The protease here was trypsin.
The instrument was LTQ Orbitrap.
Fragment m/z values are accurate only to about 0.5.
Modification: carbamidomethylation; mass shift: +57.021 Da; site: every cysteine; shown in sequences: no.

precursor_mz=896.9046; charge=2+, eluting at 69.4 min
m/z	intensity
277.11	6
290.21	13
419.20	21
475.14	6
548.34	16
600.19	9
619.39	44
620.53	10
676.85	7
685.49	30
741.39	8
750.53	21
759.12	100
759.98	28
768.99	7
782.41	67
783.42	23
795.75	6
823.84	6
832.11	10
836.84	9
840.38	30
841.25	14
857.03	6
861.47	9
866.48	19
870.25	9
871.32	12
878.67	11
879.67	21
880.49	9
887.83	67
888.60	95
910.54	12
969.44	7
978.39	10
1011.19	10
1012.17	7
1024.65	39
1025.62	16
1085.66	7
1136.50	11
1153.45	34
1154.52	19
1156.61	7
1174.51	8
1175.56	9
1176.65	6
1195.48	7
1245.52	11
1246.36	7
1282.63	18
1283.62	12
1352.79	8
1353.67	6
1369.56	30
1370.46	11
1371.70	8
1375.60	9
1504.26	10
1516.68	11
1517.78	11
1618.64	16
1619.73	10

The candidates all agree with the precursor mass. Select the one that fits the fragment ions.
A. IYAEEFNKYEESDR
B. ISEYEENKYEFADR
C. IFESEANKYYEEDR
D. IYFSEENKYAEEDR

Pick D, IYFSEENKYAEEDR.

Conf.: 0.99
Assignments: 277.11 -> b2+ | 290.21 -> y2+ | 419.20 -> y3+ | 548.34 -> y4+ | 619.39 -> y5+ | 620.53 -> y5+ 13C | 685.49 -> y11++ | 741.39 -> a6+ | 759.12 -> y12++ | 782.41 -> y6+ | 783.42 -> y6+ 13C | 840.38 -> y13++ | 866.48 -> b7-NH3+ | 887.83 -> p-H2O++ | 910.54 -> y7+ | 1024.65 -> y8+ | 1025.62 -> y8+ 13C | 1136.50 -> y9-NH3+ | 1153.45 -> y9+ | 1154.52 -> y9+ 13C | 1156.61 -> b9-H2O+ | 1174.51 -> b9+ | 1245.52 -> b10+ | 1246.36 -> b10+ 13C | 1282.63 -> y10+ | 1283.62 -> y10+ 13C | 1369.56 -> y11+ | 1370.46 -> y11+ 13C | 1516.68 -> y12+ | 1517.78 -> y12+ 13C | 1618.64 -> b13+ | 1619.73 -> b13+ 13C